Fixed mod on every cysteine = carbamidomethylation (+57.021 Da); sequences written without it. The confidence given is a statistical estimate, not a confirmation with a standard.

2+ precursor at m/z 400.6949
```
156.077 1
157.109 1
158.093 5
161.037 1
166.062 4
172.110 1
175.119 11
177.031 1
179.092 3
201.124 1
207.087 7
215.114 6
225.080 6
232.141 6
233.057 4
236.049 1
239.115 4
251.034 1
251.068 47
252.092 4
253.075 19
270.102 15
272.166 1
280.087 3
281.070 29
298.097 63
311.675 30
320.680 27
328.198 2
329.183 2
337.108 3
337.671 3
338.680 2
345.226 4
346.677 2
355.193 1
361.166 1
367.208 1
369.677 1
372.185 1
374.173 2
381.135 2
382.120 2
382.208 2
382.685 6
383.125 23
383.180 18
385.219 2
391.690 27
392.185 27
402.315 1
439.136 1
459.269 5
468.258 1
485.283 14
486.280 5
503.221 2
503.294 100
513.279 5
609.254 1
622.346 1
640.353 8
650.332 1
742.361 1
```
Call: CHTGLGR
Confidence in the match: probable
Lower-ranked matches: CHTGIGR (outside chance)
Calculated monoisotopic mass: 799.3759 Da
Precursor error: -0.8 ppm
Intensity explained: 61%
Bonds covered: 5 of 6
Peak identities for the first candidate: y5 at 503.294, b2 at 298.097, y6-H2O++ at 311.675, prec-H2O++ at 391.690, prec-NH3++ at 392.185, y6++ at 320.680, a2 at 270.102, y5-H2O at 485.283, y1 at 175.119, y6 at 640.353, y2-NH3 at 215.114, y2 at 232.141, y1-NH3 at 158.093, y3 at 345.226, int HT at 239.115, b2-H2O at 280.087, int TGLG at 329.183, y4-NH3 at 385.219, b3-H2O at 381.135, y3-NH3 at 328.198, y6-H2O at 622.346, y1-H2O at 157.109

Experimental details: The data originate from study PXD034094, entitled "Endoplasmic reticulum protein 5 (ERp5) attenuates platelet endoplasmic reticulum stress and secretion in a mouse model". Species sampled: Mus musculus. The peptides come from proteins digested with trypsin. Note that the data were acquired on Q Exactive HF with HCD fragmentation.